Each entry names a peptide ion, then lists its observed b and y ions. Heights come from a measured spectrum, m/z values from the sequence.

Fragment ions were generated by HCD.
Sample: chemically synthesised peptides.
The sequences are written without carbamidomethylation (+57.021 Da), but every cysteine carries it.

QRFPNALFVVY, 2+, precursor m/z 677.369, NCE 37
182.081 : 26 y1
281.150 : 24 y2
285.167 : 8 b2
322.169 : 7 b5^2
357.688 : 35 b6^2
414.230 : 20 b7^2
432.235 : 6 b3
487.764 : 10 b8^2
537.298 : 1 b9^2
643.331 : 13 b5
714.368 : 71 b6
827.452 : 100 b7
974.521 : 91 b8
1073.589 : 28 b9
1172.657 : 2 b10

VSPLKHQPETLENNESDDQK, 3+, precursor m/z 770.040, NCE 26
147.113 : 9 y1
187.108 : 43 b2
275.171 : 41 y2
390.198 : 15 y3
395.732 : 9 b7^2
397.245 : 4 b4
475.197 : 2 y8^2
505.225 : 7 y4
508.780 : 17 b9^2
539.718 : 4 y9^2
559.304 : 17 b10^2
592.257 : 26 y5
596.260 : 4 y10^2
615.846 : 33 b11^2
646.784 : 2 y11^2
662.398 : 2 b6
680.367 : 33 b12^2
721.300 : 17 y6
759.831 : 63 y13^2
790.457 : 39 b7
794.410 : 11 b14^2
823.861 : 4 y14^2
835.343 : 22 y7
858.931 : 17 b15^2
892.390 : 9 y15^2
902.447 : 4 b16^2
949.386 : 61 y8
956.438 : 11 y16^2
959.961 : 11 b17^2
1012.980 : 9 y17^2
1016.552 : 7 b9
1017.474 : 48 b18^2
1061.506 : 100 y18^2
1078.428 : 48 y9
1081.503 : 9 b19^2
1105.022 : 7 y19^2
1117.600 : 4 b10
1191.512 : 22 y10
1230.684 : 4 b11
1292.560 : 20 y11
1359.727 : 4 b12
1518.655 : 11 y13

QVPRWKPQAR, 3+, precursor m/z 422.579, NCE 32
175.119 : 9 y1
228.134 : 2 b2
236.137 : 12 y4^2
246.156 : 4 y2
374.215 : 8 y3
471.267 : 45 y4
510.791 : 1 b8^2
519.801 : 100 y8^2
569.336 : 13 y9^2
599.362 : 3 y5
667.367 : 3 b5
785.442 : 6 y6
795.462 : 2 b6

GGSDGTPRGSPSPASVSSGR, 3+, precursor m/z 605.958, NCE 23
115.050 : 2 b2
202.082 : 6 b3
232.140 : 2 y2
296.656 : 1 y6^2
317.109 : 12 b4
319.172 : 5 y3
374.131 : 2 b5
380.701 : 100 y8^2
406.204 : 28 y4
436.696 : 3 b10^2
472.743 : 16 y10^2
475.178 : 7 b6
485.223 : 4 b11^2
505.273 : 14 y5
528.739 : 21 b12^2
577.265 : 7 b13^2
592.305 : 37 y6
612.784 : 19 b14^2
656.300 : 9 b15^2
663.342 : 14 y7
671.347 : 53 y14^2
705.834 : 5 b16^2
721.871 : 11 y15^2
749.350 : 3 b17^2
750.382 : 44 y16^2
760.395 : 36 y8
807.895 : 22 y17^2
847.427 : 5 y9
851.411 : 5 y18^2
872.386 : 11 b10
944.480 : 5 y10
1056.470 : 35 b12
1224.560 : 1 b14

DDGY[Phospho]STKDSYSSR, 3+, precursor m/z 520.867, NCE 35
175.119 : 21 y1
231.061 : 29 b2
262.151 : 11 y2
288.083 : 4 b3
349.183 : 54 y3
421.704 : 20 y7^2
472.228 : 8 y8^2
512.246 : 38 y4
515.744 : 27 y9^2
599.278 : 57 y5
637.258 : 18 y10^2
665.769 : 48 y11^2
714.305 : 100 y6
723.283 : 12 y12^2
842.400 : 36 y7
943.448 : 18 y8
1030.480 : 11 y9

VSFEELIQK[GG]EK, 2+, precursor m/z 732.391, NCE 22
147.113 : 19 y1
187.108 : 10 b2
276.155 : 19 y2
334.176 : 5 b3
463.219 : 22 b4
501.285 : 2 y7^2
518.293 : 44 y3
565.806 : 7 y8^2
592.261 : 24 b5
639.340 : 100 y9^2
646.352 : 100 y4
659.338 : 2 b10^2
682.856 : 52 y10^2
705.345 : 48 b6
759.436 : 85 y5
818.429 : 35 b7
872.520 : 50 y6
946.488 : 13 b8
1001.563 : 44 y7
1130.605 : 27 y8
1188.626 : 10 b9
1277.674 : 13 y9
1317.668 : 15 b10
1364.706 : 4 y10

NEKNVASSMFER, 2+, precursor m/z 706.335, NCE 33
175.119 : 20 y1
244.093 : 17 b2
304.162 : 3 y2
372.188 : 9 b3
451.230 : 3 y3
486.231 : 21 b4
582.270 : 5 y4
584.793 : 33 y10^2
585.299 : 26 b5
649.314 : 5 y11^2
656.336 : 3 b6
669.302 : 15 y5
756.334 : 44 y6
827.372 : 100 y7
926.440 : 61 y8
1040.483 : 98 y9
1168.578 : 20 y10

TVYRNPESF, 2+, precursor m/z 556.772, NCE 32
166.086 : 68 y1
201.123 : 100 b2
253.118 : 60 y2
317.669 : 3 b5^2
364.187 : 2 b3
366.195 : 7 b6^2
430.717 : 1 b7^2
479.214 : 9 y4
520.288 : 20 b4
593.257 : 2 y5
634.331 : 72 b5
731.383 : 7 b6
749.358 : 15 y6
860.426 : 81 b7
947.458 : 19 b8
1011.489 : 5 y8

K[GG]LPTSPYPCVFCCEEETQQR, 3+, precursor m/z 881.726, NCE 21
175.119 : 5 y1
303.178 : 11 y2
356.229 : 46 b2
431.236 : 9 y3
532.284 : 21 y4
540.225 : 19 y8^2
620.240 : 20 y9^2
629.318 : 23 b10^2
641.362 : 17 b5
661.326 : 12 y5
693.774 : 26 y10^2
702.853 : 18 b11^2
790.369 : 20 y6
862.883 : 22 b13^2
871.850 : 100 y13^2
901.478 : 52 b7
919.412 : 15 y7
927.405 : 7 b14^2
991.926 : 10 b15^2
1001.908 : 30 y15^2
1045.424 : 12 y16^2
1056.447 : 10 b16^2
1079.442 : 32 y8
1144.474 : 77 y18^2
1171.000 : 6 b18^2
1239.473 : 34 y9
1257.630 : 17 b10
1386.541 : 37 y10

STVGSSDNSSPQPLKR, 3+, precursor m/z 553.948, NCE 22
189.087 : 23 b2
288.155 : 3 b3
345.177 : 2 b4
369.735 : 1 y6^2
513.788 : 2 y9^2
571.302 : 2 y10^2
614.818 : 8 y11^2
658.334 : 16 y12^2
686.844 : 100 y13^2
736.379 : 79 y14^2
738.462 : 1 y6